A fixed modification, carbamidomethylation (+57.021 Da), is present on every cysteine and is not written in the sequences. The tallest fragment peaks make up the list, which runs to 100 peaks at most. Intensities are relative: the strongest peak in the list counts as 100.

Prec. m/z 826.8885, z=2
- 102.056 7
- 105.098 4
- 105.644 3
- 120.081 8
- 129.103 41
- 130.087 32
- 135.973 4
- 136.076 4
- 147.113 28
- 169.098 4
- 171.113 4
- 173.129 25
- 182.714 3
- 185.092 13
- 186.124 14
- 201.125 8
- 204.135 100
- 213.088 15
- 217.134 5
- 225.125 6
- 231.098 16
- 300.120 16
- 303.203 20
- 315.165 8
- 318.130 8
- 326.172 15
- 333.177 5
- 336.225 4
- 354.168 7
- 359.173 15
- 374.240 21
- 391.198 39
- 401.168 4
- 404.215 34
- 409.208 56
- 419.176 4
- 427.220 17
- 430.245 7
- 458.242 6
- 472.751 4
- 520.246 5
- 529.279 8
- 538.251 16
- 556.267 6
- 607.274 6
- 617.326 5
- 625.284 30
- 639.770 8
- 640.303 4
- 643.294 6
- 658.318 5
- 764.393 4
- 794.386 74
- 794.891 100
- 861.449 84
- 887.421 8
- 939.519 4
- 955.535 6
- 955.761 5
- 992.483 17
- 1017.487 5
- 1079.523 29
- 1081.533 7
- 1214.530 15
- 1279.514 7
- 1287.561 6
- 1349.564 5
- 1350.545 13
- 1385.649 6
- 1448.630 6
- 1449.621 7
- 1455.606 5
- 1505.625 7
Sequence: Q[Deamidated]LTTESMPFNVAEGK - 85%; or none of these - 15%
PTMs: deamidation on Q1 | Share of listed intensity explained: 46% | Cleavages seen: 9 of 14 | Species: Homo sapiens | Residues whose order the peaks leave open: Q1-E5, N10-V11
Ions assigned: a1 = 102.056 | imm F = 120.081 | y1-H2O = 129.103 | y1-NH3 = 130.087 | y1 = 147.113 | y2-H2O = 186.124 | y2 = 204.135 | b2-H2O = 225.125 | TES-H2O internal = 300.120 | y3-H2O = 315.165 | TES internal = 318.130 | b3-H2O = 326.172 | y3 = 333.177 | PFN internal = 359.173 | y4 = 404.215 | TTES internal = 419.176 | b4-H2O = 427.220 | PFNV internal = 458.242 | PFNVA internal = 529.279 | b5-H2O = 556.267 | y6 = 617.326 | b6-H2O = 643.294 | PFNVAE internal = 658.318 | y7 = 764.393 | y8 = 861.449 | y9 = 992.483 | y10 = 1079.523

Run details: The sample was sourced from Homo sapiens. Sample conditions: method: Q Exactive, LC-MS/MS. Fragmentation technique: HCD.